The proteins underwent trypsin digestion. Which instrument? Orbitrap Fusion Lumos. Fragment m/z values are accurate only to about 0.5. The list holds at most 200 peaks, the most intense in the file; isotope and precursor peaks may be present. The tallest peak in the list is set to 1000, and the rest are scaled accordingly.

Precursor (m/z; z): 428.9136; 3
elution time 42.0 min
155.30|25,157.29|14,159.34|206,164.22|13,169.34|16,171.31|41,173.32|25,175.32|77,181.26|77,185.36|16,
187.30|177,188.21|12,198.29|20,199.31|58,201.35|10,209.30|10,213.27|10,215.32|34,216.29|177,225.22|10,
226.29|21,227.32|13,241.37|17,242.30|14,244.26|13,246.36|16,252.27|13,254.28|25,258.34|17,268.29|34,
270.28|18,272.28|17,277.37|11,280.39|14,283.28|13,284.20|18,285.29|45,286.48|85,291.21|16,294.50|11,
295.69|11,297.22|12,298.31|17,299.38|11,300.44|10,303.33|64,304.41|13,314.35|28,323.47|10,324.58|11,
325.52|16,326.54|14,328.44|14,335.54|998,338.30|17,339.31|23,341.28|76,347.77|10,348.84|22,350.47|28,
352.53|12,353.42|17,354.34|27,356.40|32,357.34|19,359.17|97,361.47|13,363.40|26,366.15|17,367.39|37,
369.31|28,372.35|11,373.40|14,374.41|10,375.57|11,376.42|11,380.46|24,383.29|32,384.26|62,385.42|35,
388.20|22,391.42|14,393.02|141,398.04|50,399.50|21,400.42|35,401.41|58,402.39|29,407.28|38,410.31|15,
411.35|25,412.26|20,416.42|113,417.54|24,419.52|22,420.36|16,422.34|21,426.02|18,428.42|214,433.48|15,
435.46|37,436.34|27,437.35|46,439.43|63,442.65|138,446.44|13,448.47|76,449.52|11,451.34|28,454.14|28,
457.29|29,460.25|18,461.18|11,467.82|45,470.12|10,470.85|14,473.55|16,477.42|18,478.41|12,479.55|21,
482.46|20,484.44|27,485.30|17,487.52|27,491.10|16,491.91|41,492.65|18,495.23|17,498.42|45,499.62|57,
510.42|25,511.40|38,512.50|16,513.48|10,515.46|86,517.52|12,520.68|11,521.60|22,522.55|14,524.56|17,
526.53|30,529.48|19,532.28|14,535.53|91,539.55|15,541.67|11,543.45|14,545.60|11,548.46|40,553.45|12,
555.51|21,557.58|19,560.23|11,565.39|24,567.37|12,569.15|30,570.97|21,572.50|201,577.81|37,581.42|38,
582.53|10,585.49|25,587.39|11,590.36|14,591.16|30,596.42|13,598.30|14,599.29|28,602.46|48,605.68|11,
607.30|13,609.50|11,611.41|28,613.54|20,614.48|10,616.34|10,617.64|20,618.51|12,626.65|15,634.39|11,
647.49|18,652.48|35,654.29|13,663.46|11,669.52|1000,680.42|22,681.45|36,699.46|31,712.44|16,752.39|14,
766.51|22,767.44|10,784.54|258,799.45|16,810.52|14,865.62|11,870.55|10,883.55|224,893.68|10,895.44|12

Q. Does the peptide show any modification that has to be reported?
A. Negative.

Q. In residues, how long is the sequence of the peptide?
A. 12 residues.

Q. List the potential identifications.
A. SQSVVDPGVLKR - 99%

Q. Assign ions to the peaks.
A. y1 175.32, b2 216.29, y6²⁺ 335.54, y7²⁺ 393.02, y3 416.42, y3 M+1 417.54, y8²⁺ 442.65, y4 515.46, y10²⁺ 535.53, y5 572.50, y6 669.52, y7 784.54, y8 883.55

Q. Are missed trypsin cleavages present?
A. 1 skipped, after K11.